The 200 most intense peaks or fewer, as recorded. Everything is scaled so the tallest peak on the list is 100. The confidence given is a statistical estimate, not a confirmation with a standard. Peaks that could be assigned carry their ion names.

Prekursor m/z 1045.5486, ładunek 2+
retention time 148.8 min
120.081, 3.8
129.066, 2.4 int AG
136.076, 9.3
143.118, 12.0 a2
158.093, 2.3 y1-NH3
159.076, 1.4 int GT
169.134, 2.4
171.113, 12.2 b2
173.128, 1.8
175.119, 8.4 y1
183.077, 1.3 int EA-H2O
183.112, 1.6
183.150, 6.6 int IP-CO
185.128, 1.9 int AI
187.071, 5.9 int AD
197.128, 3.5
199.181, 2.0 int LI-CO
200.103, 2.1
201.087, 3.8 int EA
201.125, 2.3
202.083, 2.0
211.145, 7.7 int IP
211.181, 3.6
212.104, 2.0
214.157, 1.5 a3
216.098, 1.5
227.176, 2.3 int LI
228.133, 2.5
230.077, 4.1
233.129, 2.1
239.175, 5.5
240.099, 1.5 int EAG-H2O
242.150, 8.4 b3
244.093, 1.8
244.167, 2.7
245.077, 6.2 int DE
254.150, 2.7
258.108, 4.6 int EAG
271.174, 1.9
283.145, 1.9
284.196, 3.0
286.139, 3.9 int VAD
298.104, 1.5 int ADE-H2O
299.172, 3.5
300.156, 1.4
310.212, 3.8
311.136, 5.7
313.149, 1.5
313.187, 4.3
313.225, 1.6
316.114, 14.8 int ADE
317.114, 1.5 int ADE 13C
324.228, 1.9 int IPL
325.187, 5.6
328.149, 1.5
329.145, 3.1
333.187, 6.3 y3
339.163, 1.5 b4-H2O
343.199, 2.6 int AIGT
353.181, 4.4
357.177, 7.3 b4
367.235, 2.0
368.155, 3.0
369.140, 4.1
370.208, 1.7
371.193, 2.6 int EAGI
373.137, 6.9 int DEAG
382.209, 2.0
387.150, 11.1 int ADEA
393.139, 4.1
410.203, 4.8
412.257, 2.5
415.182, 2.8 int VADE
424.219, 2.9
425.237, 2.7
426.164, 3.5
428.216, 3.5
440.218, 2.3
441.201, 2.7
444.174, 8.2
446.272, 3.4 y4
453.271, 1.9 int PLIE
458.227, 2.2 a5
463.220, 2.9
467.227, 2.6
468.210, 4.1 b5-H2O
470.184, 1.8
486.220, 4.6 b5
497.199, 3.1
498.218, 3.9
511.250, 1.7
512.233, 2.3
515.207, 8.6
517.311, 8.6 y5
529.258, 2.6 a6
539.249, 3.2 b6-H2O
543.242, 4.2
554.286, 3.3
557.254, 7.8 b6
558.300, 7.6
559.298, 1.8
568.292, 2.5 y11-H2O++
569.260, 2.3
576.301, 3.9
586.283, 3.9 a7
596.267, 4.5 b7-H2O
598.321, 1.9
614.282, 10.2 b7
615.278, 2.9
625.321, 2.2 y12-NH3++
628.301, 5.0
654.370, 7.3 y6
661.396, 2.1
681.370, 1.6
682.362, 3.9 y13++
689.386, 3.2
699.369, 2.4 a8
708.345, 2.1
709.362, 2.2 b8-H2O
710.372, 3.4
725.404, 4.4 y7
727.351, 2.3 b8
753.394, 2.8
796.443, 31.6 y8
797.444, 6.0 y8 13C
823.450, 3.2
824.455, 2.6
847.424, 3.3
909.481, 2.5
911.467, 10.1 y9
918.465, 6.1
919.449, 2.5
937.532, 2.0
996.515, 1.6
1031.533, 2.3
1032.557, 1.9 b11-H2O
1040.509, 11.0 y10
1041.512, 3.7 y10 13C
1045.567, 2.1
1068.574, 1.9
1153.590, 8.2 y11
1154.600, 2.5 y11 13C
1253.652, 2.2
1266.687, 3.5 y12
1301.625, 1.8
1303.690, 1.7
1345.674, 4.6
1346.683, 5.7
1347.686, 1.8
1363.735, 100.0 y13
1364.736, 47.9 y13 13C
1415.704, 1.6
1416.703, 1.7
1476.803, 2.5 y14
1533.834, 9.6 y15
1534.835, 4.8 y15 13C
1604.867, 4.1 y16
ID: AVADEAGIPLIEDAAHAIGTR 0.99
Elemental formula: C90H148N26O31
Mass error: +1.1 ppm
Bond coverage: 18 of 20
From protein: UDP-4-amino-4-deoxy-L-arabinose--oxoglutarate aminotransferase (arnB, B4ETL5)
Protein positions: 142-162
Species: Proteus mirabilis
Neutral mass: 2089.083 Da

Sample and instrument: The study covers Candida albicans and Proteus mirabilis HI4320. Experimental condition: strain: HI4320; medium: KBM cell culture medium; treatment: none (unconditioned medium); time: 5 h. Enzymatic digestion was performed using trypsin. The instrument used was Q Exactive HF.